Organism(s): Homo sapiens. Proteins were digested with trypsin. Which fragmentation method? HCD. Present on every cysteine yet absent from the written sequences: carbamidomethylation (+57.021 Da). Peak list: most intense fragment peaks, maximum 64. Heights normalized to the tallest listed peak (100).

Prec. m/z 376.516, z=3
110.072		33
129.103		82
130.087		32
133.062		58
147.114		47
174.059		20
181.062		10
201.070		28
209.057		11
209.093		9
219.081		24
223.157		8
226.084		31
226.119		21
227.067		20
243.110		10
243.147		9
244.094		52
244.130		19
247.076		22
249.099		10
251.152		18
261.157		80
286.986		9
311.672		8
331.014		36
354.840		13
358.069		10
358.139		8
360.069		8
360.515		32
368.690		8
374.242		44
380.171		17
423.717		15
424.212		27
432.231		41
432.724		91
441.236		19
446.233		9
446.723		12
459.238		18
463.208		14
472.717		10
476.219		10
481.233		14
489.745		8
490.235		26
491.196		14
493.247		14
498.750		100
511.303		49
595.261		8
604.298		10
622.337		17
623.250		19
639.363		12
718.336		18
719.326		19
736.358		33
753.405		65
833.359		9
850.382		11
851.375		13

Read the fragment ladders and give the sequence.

The 3+ precursor at m/z 376.516 corresponds to a neutral mass of 1126.526 Da.

The y ladder begins at 19.018 (water plus a proton) and is read from the C-terminus:
y1 147.114: +128.096 = K
y2 261.157: +114.043 = N
y3 374.242: +113.085 = L/I
y4 511.303: +137.061 = H
y5 639.363: +128.060 = Q
y6 753.405: +114.042 = N
Delta (MH+ - last y): 374.13 = a gap, left open

Together the steps give {374.13}NQHLNK, with each open stretch written as its mass. I and L are not distinguished.

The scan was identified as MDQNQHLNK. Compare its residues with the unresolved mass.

Gap 374.13 -> MDQ (374.126)
Peptide mass: 1126.519 Da (calculated).

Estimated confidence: 0.99
Annotated peaks: 147.114 = y1 +K, 261.157 = y2 +N, 374.242 = y3 +L, 511.303 = y4 +H, 639.363 = y5 +Q, 753.405 = y6 +N, 441.236 = y7^2 +Q, 498.750 = y8^2 +D, 247.076 = b2 +MD, 129.103 = y1-18, 130.087 = y1-17, 243.147 = y2-18, 244.130 = y2-17, 622.337 = y5-17, 311.672 = y5-17^2, 368.690 = y6-17^2, 432.724 = y7-17^2, 489.745 = y8-18^2, 490.235 = y8-17^2, 219.081 = a2, 223.157 = internal HL-28, 243.110 = internal QN, 244.094 = internal DQ, 251.152 = internal HL, 358.139 = internal DQN, 380.171 = internal NQH, 110.072 = imm. H